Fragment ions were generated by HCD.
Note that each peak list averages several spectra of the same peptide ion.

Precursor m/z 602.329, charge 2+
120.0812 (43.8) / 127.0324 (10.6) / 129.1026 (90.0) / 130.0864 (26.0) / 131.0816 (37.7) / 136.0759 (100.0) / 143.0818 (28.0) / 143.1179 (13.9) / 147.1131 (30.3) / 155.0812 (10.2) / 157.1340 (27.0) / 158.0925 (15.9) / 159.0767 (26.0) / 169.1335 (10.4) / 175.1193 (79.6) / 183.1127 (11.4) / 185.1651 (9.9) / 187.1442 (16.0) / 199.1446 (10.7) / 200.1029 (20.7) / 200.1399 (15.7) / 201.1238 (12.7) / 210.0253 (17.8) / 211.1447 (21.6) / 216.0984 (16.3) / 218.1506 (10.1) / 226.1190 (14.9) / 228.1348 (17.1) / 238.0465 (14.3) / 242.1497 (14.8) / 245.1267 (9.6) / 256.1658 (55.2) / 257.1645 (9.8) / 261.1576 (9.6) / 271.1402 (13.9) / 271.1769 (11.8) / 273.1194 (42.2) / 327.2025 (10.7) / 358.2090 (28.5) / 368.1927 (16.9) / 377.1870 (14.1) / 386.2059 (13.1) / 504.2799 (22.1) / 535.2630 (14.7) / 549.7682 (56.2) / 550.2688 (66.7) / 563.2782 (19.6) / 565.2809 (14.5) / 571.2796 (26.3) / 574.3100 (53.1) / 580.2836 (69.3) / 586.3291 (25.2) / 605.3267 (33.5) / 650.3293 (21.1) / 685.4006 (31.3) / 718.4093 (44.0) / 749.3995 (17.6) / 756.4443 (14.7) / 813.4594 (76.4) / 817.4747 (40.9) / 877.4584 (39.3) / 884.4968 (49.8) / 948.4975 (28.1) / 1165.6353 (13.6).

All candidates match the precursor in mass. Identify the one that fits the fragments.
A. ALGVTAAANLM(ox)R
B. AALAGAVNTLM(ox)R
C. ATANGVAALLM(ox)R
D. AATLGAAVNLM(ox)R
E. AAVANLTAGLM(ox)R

Candidate B: AALAGAVNTLM(ox)R. Matched fragment ions of the b and y series: 2 for A, 8 for B, 1 for C, 2 for D and 4 for E.

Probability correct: 0.99
Interpreted peaks: 175.1193 -> y1 | 813.4594 -> y8-CH4SO | 256.1658 -> b3 | 884.4968 -> y9-CH4SO | 877.4584 -> y8 | 685.4006 -> y6-CH4SO | 948.4975 -> y9 | 143.0818 -> b2 | 586.3291 -> y5-CH4SO | 650.3293 -> y5 | 749.3995 -> y6 | 158.0925 -> y1-NH3 | 756.4443 -> y7-CH4SO | 327.2025 -> b4 | 257.1645 -> b3 isotope